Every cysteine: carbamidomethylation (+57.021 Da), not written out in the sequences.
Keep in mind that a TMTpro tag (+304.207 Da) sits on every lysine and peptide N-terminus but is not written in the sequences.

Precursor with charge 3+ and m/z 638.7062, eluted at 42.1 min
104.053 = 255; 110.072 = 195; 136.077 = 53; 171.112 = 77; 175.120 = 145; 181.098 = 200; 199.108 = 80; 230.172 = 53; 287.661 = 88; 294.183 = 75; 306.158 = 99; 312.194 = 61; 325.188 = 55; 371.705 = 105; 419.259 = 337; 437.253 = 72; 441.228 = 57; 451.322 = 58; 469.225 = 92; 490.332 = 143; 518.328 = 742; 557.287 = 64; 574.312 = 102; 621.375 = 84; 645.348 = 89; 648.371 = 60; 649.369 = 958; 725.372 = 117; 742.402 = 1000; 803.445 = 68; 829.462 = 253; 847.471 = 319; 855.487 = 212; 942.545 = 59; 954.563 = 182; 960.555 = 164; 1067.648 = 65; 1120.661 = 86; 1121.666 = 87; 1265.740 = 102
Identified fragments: 104.05 is M immonium, 110.07 is H immonium, 136.08 is Y immonium, 171.11 is internal-PT-CO, 175.12 is y1, 181.10 is internal-PT-H2O, 199.11 is internal-PT, 287.66 is y4++, 294.18 is internal-PTL-H2O, 306.16 is internal-PAH, 312.19 is internal-PTL, 371.71 is y6++, 419.26 is b1, 437.25 is y3, 469.23 is internal-PAHY, 490.33 is a2, 518.33 is b2, 557.29 is y4-NH3, 574.31 is y4, 621.38 is a3, 645.35 is y5, 649.37 is b3, 725.37 is y6-NH3, 742.40 is y6, 829.46 is b5-H2O, 847.47 is b5, 855.49 is y7, 942.55 is b6-H2O, 954.56 is y8, 960.56 is b6, 1067.65 is y9, 1265.74 is y11
Best candidate: NVMPTLVIPAHYVR
Chance of being right: 99%
PTMs: only the fixed ones
Molecular formula: C82[13C]7H145N21[15N]2O21S
Calculated mass: 1913.0882 Da
Cleavages seen: 11 of 13
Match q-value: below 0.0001
From protein: Protein FAM171A2 (Fam171a2, A2A699)
Protein positions: 534-547
Organism: Mus musculus
Precursor neutral mass: 1913.097 Da

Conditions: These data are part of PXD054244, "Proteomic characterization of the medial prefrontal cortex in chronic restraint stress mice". Derived from Mus musculus. Enzymatic digestion was performed using trypsin. Measured on Orbitrap Fusion Lumos.